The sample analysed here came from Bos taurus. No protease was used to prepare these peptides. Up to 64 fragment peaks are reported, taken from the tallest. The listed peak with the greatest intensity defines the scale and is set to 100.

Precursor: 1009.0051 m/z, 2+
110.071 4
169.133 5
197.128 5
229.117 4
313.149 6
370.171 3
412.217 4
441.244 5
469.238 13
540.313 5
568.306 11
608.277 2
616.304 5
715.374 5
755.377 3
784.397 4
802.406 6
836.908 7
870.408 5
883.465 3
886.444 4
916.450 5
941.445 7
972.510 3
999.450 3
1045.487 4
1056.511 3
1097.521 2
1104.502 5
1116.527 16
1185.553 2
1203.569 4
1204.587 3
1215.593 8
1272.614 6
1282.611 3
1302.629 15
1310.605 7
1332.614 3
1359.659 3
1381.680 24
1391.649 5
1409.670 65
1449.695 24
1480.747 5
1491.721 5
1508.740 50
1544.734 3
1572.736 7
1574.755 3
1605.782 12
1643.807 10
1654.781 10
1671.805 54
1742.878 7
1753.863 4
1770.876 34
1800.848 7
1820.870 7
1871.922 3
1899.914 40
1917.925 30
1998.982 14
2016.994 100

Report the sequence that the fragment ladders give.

For precursor m/z 1009.0051 and charge 2+: neutral mass 2015.996 Da.

y ions, from the C-terminus, starting at water plus a proton (19.018):
y? 916.450: +897.432 = an unassigned stretch
y? 1045.487: +129.037 = E
y? 1116.527: +71.040 = A
y? 1302.629: +186.102 = a gap that could be S + V
y? 1449.695: +147.066 = F
y? 1605.782: +156.087 = a gap that could be R, or G + V
y? 1820.870: +215.088 = a gap that could be N + T, or Q + S
y? 1917.925: +97.055 = P
The gap from the last y ion to the whole peptide (MH+) is 99.08, which corresponds to V

b ions: N-terminus first, starting mass one proton (1.007):
b2 197.128: +196.121 = a gap that could be P + V
b4 412.217: +215.089 = a gap that could be N + T, or Q + S
b5 469.238: +57.021 = G
b6 568.306: +99.068 = V
b7 715.374: +147.068 = F
b8 802.406: +87.032 = S
b10 972.510: +170.104 = a gap that could be A + V, or G + L/I
b12 1215.593: +243.083 = a gap that could be D + Q, or E + N, or G + W
b13 1272.614: +57.021 = G
b14 1409.670: +137.056 = H
b15 1508.740: +99.070 = V
b16 1671.805: +163.065 = Y
b17 1770.876: +99.071 = V
b18 1899.914: +129.038 = E
From the last b ion to the whole peptide (MH+ - H2O): 99.08 = V

From b 802.406, y 1116.527 and the neutral mass: 99.08 = V
From b 1215.593, y 916.450 and the neutral mass: 114.03 = N

That gives VP{215.089}GVFSVAENGHVYVEV; these steps do not settle the rest.

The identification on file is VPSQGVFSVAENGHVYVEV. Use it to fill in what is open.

215.089 Da is SQ, whose residues add up to 215.091.
Calculated mass 2015.995 Da; observed 2015.996 Da.

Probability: 99%
Marked peaks:
916.45,y8
1045.49,y9
1116.53,y10
1302.63,y12
1449.70,y13
1605.78,y15
1820.87,y17
1917.93,y18
197.13,b2
412.22,b4
469.24,b5
568.31,b6
715.37,b7
802.41,b8
972.51,b10
1215.59,b12
1272.61,b13
1409.67,b14
1508.74,b15
1671.81,b16
1770.88,b17
1899.91,b18
229.12,y2-18
784.40,b8-18
883.47,b9-18
1491.72,b15-17
1654.78,b16-17
169.13,a2
441.24,a5
540.31,a6
1381.68,a14
1480.75,a15
1643.81,a16
1742.88,a17
1871.92,a18
2016.99,precursor
313.15,internal PSQ
370.17,internal PSQG
616.30,internal PSQGVF
110.07,Imm-H